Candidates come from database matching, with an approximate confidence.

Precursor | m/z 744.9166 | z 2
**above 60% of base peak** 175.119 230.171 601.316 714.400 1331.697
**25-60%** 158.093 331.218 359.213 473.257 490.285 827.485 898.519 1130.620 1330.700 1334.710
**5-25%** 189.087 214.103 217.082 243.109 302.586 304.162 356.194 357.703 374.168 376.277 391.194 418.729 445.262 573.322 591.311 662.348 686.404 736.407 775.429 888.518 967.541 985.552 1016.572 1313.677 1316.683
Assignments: 601.32 b3+, 230.17 intact tag, 175.12 y1+, 714.40 b4+, 827.49 b5+, 359.21 b1+, 898.52 b6+, 331.22 a1+, 1130.62 y10+, 158.09 y1-NH3+, 473.26 b2+, 573.32 a3+, 985.55 b7+, 775.43 y7+, 243.11 int NQ, 662.35 y6+, 888.52 y8+, 686.40 a4+, 374.17 y3-NH3+, 445.26 a2+, 217.08 int SE, 1016.57 y9+, 189.09 int SE-CO, 391.19 y3+, 356.19 int NQL, 591.31 y5+, 304.16 y2+, 967.54 b7-H2O+, 736.41 p-NH3++
Ranking: {"[+229.1629]-ENQLLASLSER": "confident, 99%"}
Molecular formula: C60[13C]4H110N17[15N]O22; Error: +2.7 ppm; Bond coverage: 10 of 10; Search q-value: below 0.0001

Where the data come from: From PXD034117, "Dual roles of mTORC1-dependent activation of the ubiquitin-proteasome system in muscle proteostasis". In terms of species, the sample is from Mus musculus. Sample conditions: material: skeletal muscle. The proteins were cleaved with trypsin. Mass spectrometer used: Q Exactive HF.